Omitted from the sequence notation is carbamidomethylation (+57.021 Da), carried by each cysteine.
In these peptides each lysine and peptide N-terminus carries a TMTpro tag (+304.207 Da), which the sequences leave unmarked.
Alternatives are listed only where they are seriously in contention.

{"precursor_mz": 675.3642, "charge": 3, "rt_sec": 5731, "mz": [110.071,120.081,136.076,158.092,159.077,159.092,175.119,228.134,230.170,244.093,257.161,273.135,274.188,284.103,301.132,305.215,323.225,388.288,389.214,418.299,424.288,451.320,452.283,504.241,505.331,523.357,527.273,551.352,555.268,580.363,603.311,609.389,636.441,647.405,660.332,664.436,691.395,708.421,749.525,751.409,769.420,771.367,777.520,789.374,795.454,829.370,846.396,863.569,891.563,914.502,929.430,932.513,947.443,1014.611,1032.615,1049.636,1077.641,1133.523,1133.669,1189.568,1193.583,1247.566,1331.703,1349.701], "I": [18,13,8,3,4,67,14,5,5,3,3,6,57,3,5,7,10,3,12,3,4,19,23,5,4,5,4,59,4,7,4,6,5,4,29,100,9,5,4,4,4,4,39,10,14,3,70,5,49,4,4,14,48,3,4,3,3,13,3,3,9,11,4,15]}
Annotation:
175.119  y1
274.188  y2
389.214  y3
504.241  y4
603.311  y5
660.332  y6
789.374  y7
846.396  y8
947.443  y9
1133.523  y10
1247.566  y11
452.283  b1
551.352  b2
664.436  b3
777.520  b4
891.563  b5
1077.641  b6
158.092  y1-NH3
257.161  y2-NH3
771.367  y7-H2O
829.370  y8-NH3
929.430  y9-H2O
424.288  a1
523.357  a2
636.441  a3
749.525  a4
863.569  a5
159.077  TG internal
228.134  IN internal
244.093  GEG internal
273.135  NW-CO internal
301.132  NW internal
120.081  imm F
159.092  imm W
305.215  tag ion
Putative peptide: FVLINWTGEGVN(deam)DVR
Posterior probability: 99%
PTMs: deamidation on N12
Error: +0.4 ppm
Bond coverage: 14 of 14
From protein: Drebrin-like protein (Dbnl, Q9JHL4)
Location: 79-93
Measured neutral mass: 2023.071 Da

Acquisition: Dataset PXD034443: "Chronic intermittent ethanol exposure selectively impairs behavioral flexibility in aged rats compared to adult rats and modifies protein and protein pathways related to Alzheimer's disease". Material from Rattus norvegicus was analysed. Sample details: material: hippocampus; time: young adult (8 weeks old at start); tmt mix: ethanol gavage and water gavage rats; fraction: 11. Peptides were produced with trypsin as the protease. The experiment used Q Exactive HF as its mass spectrometer.